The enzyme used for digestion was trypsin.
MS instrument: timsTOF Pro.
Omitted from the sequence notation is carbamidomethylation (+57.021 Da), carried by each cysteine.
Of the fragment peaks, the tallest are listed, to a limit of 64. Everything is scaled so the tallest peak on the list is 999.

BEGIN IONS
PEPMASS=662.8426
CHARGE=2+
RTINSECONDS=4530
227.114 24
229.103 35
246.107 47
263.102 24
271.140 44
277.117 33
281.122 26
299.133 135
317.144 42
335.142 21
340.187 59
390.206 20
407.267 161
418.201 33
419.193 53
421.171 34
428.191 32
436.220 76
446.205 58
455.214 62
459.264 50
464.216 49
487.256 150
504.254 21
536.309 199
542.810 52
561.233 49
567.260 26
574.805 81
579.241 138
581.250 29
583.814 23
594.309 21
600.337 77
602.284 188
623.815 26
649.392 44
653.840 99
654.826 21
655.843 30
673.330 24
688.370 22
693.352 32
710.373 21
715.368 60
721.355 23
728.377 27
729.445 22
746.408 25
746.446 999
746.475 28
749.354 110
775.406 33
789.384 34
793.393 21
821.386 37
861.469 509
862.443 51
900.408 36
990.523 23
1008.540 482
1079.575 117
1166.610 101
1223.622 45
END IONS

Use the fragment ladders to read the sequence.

The precursor's neutral mass is 1323.671 Da, given m/z 662.8426 and charge 2+.

y series | from C-terminus | start H2O + H+ (19.018):
y ion 407.267: +388.249 = a stretch of undetermined residues
y ion 536.309: +129.042 = E
y ion 649.392: +113.083 = L/I
y ion 746.446: +97.054 = P
y ion 861.469: +115.023 = D
y ion 1008.540: +147.071 = F
y ion 1079.575: +71.035 = A
y ion 1166.610: +87.035 = S
y ion 1223.622: +57.012 = G
Remaining mass between the last y ion and MH+: 101.06 = T

Series: b; read from: N-terminus; start: a proton (1.007):
b ion 246.107: +245.100 = a mass that would fit M + N
b ion 317.144: +71.037 = A
b ion 464.216: +147.072 = F
b ion 579.241: +115.025 = D
b ion 789.384: +210.143 = a mass that would fit L/I + P

From these steps alone: TGSAFDPLE(388.249 Da). L stands for leucine or isoleucine, which have the same mass.

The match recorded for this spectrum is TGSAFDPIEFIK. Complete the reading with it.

388.249 Da is FIK, whose residues add up to 388.247.
Peptide mass: 1323.671 Da (calculated).

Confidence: 0.99
Identified fragments:
246.107: b3
263.102: FD internal
277.117: EF internal
299.133: b4-H2O
317.144: b4
340.187: PIE internal
407.267: y3
421.171: SAFD internal
436.220: a5
446.205: b5-H2O
455.214: DPIE internal
464.216: b5
487.256: PIEF internal
536.309: y4
561.233: b6-H2O
574.805: y10-H2O 2+
579.241: b6
583.814: y10 2+
600.337: PIEFI internal
649.392: y5
653.840: prec-H2O 2+
746.446: y6
789.384: b8
861.469: y7
900.408: b9-H2O
990.523: y8-H2O
1008.540: y8
1079.575: y9
1166.610: y10
1223.622: y11